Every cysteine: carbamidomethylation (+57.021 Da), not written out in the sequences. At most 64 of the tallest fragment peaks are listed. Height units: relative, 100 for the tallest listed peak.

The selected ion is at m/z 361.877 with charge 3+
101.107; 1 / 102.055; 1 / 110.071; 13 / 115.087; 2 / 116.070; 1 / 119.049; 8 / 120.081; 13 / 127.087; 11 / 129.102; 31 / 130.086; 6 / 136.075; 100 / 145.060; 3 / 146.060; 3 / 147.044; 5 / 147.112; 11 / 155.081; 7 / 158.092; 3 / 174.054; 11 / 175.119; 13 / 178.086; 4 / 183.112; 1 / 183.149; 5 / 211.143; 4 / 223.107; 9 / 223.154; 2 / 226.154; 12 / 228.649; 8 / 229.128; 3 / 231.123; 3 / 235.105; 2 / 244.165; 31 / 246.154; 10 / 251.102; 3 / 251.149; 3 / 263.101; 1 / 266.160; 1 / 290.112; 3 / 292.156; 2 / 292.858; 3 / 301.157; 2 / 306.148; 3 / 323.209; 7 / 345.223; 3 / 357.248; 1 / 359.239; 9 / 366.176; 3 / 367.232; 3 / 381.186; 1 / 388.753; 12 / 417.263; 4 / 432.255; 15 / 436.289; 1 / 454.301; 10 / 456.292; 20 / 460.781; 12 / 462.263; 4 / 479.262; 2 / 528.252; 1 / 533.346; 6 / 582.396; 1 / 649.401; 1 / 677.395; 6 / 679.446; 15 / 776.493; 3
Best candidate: YSGPPKPLPK
Confidence: confident, 99%
Mods: none | Formula: C52H82N12O13 | Intensity explained: 62% | Cleavages seen: 9 of 9 | Stretches of unproven order: none
Assigned peaks:
m/z 101.11: Imm-K
m/z 127.09: internal GP-CO
m/z 129.10: y1-H2O
m/z 130.09: y1-NH3
m/z 136.08: Imm-Y
m/z 145.06: internal SG
m/z 147.11: y1
m/z 155.08: internal GP
m/z 183.15: internal PL-CO
m/z 211.14: internal PL
m/z 223.11: a2
m/z 226.15: y2-H2O
m/z 244.17: y2
m/z 251.10: b2
m/z 290.11: b3-H2O
m/z 323.21: internal PPK
m/z 357.25: y3
m/z 388.75: y7^2
m/z 417.26: y8^2
m/z 436.29: y4-H2O
m/z 454.30: y4
m/z 460.78: y9^2
m/z 533.35: internal PPKPL
m/z 582.40: y5
m/z 679.45: y6
m/z 776.49: y7

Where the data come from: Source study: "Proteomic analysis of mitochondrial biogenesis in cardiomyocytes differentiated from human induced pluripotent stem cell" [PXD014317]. Species listed for the study: Homo sapiens and Mus musculus. Cleaved with trypsin. The spectra were recorded on Q Exactive.